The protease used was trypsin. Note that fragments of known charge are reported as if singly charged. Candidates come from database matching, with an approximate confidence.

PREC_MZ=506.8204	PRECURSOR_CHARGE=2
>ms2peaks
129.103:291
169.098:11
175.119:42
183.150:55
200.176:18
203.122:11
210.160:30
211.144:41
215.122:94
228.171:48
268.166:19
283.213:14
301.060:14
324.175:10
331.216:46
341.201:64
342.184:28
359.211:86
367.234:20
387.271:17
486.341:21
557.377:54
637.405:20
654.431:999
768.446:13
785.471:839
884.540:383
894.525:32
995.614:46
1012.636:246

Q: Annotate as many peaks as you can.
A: 169.098 (internal PA), 175.119 (y1), 200.176 (a2), 210.160 (b2-H2O), 211.144 (b2-NH3), 228.171 (b2), 268.166 (internal PAV), 331.216 (a3), 341.201 (b3-H2O), 342.184 (b3-NH3), 359.211 (b3), 367.234 (internal PAVV), 387.271 (y3), 486.341 (y4), 557.377 (y5), 637.405 (y6-NH3), 654.431 (y6), 768.446 (y7-NH3), 785.471 (y7), 884.540 (y8), 1012.636 (p)

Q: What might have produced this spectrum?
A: KVMPAVVIR
Estimated confidence: 0.99

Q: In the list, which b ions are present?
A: b2 and b3.